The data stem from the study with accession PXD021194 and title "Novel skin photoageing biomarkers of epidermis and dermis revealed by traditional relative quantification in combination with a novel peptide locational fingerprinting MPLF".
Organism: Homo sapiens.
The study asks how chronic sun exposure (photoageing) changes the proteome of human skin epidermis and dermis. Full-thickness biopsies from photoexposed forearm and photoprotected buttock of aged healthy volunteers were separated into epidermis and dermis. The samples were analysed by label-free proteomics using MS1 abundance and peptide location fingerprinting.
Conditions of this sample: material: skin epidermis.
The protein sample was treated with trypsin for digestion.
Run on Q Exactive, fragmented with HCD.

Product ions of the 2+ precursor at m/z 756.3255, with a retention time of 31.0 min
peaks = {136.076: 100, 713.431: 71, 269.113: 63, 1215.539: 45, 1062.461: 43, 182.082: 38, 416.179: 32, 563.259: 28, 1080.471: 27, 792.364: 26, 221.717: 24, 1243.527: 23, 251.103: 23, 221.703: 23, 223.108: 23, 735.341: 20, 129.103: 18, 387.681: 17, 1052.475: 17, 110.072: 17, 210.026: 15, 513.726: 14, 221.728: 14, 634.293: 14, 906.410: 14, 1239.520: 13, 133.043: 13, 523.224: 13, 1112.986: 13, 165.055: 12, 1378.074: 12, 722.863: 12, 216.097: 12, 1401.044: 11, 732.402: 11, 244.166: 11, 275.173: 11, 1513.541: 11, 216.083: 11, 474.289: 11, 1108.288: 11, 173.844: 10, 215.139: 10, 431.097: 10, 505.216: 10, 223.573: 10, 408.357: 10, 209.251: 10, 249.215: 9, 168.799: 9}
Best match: RGSFDATGNSSYSY
Estimated confidence: 99%
Calculated monoisotopic mass: 1510.6325 Da; Mass error: +2.6 ppm; Intensity explained: 49%; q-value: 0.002; From protein: Desmoplakin (DSP, P15924); Location: 2847-2860; Protein's organism: Homo sapiens; Cleavage: one end was not made by the enzyme
Peak assignments: {"182.08": "y1", "269.11": "y2", "563.26": "b5", "634.29": "b6", "735.34": "b7", "792.36": "b8", "906.41": "b9", "1080.47": "b11", "1243.53": "b12", "251.10": "y2-H2O", "387.68": "b8-H2O++", "1062.46": "b11-H2O", "1052.48": "a11", "1215.54": "a12", "136.08": "immonium Y"}